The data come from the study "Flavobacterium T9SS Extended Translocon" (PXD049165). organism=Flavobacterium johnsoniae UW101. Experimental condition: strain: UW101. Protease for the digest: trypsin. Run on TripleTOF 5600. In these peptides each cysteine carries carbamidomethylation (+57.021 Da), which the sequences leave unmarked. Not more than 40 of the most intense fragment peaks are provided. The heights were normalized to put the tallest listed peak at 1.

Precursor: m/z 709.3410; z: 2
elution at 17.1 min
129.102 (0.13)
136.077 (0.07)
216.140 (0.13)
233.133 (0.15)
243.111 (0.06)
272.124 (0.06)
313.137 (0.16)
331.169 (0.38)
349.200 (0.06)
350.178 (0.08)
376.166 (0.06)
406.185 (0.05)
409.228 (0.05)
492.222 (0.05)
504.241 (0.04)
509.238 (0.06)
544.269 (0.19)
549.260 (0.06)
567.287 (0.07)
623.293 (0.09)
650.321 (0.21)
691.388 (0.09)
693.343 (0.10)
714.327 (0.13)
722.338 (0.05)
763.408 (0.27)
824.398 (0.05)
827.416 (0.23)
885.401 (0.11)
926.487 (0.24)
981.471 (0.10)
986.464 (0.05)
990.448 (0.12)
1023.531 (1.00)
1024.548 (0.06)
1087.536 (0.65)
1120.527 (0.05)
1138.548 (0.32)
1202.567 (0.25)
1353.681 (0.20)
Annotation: y3 (409.228); y5 (567.287); y6 (714.327); y7 (827.416); y8 (990.448); y9 (1087.536); y9 2+ (544.269); y10 (1202.567); b2 (216.140); b3 (331.169); y5-H2O (549.260); y7-CH4SO (763.408); y8-CH4SO (926.487); y9-CH4SO (1023.531); Imm-Y (136.077); y9-CH4SO iso1 (1024.548)
Peptide: SKDPYLM(ox)ASAYR (very high, 99%)
Mass error: -2.3 ppm
Explained intensity: 62%
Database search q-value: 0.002
Taxon: Flavobacterium johnsoniae
Precursor neutral mass: 1416.667 Da
Order not fixed by the main ion series: S1-K2, A8-S9, A10-R12